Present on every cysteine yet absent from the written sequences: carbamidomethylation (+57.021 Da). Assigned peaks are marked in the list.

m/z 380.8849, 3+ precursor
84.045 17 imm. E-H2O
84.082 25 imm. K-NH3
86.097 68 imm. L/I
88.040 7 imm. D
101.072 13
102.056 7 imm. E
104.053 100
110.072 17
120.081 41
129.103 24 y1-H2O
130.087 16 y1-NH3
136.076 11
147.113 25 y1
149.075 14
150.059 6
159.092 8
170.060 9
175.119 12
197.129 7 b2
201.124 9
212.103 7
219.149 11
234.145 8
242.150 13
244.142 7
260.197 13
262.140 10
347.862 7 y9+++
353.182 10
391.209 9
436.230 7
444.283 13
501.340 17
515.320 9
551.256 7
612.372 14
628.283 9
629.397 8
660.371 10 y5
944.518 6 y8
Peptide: VPNGLDELRK
Estimated confidence: very likely, 90%
Alternatives: n/a
Mods: none | Theoretical neutral mass: 1139.6299 Da | Matched intensity: 35% | Bonds covered: 4 of 9 | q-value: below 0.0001 | Precursor neutral mass: 1139.633 Da

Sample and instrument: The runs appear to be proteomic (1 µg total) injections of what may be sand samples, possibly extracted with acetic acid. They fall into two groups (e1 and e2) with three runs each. Peptides were generated by digestion with trypsin. Ion dissociation was performed by HCD.